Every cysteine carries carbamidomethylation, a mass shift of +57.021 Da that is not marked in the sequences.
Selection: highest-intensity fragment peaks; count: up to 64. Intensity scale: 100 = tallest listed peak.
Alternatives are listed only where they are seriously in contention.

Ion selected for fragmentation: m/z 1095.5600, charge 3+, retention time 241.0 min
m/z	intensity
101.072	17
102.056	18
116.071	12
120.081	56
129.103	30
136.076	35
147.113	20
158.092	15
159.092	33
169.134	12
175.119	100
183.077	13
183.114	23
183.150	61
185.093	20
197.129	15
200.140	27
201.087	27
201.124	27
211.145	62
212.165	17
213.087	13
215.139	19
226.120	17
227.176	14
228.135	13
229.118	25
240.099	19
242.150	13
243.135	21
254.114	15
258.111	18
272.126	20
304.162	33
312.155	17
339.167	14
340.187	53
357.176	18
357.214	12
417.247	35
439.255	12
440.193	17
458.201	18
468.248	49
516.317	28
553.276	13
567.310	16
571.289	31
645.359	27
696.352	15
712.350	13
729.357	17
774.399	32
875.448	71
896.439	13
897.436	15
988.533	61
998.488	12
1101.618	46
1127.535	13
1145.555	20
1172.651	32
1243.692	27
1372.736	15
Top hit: SPSWISASVTEPLEQVEAEAALLTEEVLER isolated at M+1 [0.90]
Chemical formula: C144H231N35O52
Calculated monoisotopic mass: 3282.6507 Da
Share of listed intensity explained: 79%
Backbone bonds with an ion: 18 of 29
Source protein: A-kinase anchor protein 12 (AKAP12, Q02952)
Location: 910-939
Species: Homo sapiens
Fragment matches: 175.119: y1, 304.162: y2, 417.247: y3, 516.317: y4, 645.359: y5, 774.399: y6, 875.448: y7, 988.533: y8, 1101.618: y9, 1172.651: y10, 1243.692: y11, 1372.736: y12, 185.093: b2, 272.126: b3, 458.201: b4, 571.289: b5, 729.357: b7, 1145.555: b11, 158.092: y1-NH3, 254.114: b3-H2O, 440.193: b4-H2O, 553.276: b5-H2O, 998.488: b10-H2O, 1127.535: b11-H2O, 183.077: int(EA-H2O), 183.114: int(IS-H2O), 183.150: int(PL-CO), 197.129: int(LT-H2O), 200.140: int(QV-CO), 201.087: int(EA), 201.124: int(IS), 211.145: int(PL), 215.139: int(LT), 227.176: int(LL), 228.135: int(QV), 229.118: int(VE), 240.099: int(EQ-H2O), 243.135: int(LE), 258.111: int(EQ), 339.167: int(EQV-H2O), 340.187: int(EPL), 357.176: int(EQV), 468.248: int(PLEQ), 101.072: imm Q, 102.056: imm E, 159.092: imm W

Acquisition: In terms of species, the sample is from Homo sapiens. Experimental condition: strain: HUVEC (primary human umbilical vein endothelial cells); material: endothelial cells; extract: cytoplasmic protein fraction; treatment: untreated control; method: Q Exactive, data-dependent acquisition, label-free. The digestion used trypsin. Fragmentation type: HCD.